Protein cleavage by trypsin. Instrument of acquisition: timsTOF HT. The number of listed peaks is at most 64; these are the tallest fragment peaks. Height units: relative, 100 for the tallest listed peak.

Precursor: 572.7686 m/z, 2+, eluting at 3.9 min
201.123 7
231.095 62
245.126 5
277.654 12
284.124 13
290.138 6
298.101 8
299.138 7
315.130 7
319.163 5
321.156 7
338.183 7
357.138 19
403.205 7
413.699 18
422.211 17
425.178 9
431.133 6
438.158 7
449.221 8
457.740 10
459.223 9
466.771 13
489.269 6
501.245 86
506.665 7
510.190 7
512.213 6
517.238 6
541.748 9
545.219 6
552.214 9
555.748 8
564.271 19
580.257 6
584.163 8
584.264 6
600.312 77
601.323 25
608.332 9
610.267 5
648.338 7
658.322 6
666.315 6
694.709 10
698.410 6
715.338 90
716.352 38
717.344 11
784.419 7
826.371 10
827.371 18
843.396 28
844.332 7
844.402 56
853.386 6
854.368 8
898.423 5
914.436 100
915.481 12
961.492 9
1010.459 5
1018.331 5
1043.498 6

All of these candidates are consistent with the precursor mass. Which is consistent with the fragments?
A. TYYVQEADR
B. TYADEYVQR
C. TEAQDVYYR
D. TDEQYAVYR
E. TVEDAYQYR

Option: C; peptide: TEAQDVYYR. Matches (b and y ions) = 2 for A, 1 for B, 8 for C, 2 for D and 3 for E.

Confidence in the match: 0.99
Assigned peaks: 231.095: b_2, 284.124: b_3-H2O, 315.130: internal AQD, 321.156: y_2-NH3, 338.183: y_2, 501.245: y_3, 545.219: b_5, 600.312: y_4, 715.338: y_5, 826.371: y_6-NH3, 843.396: y_6, 914.436: y_7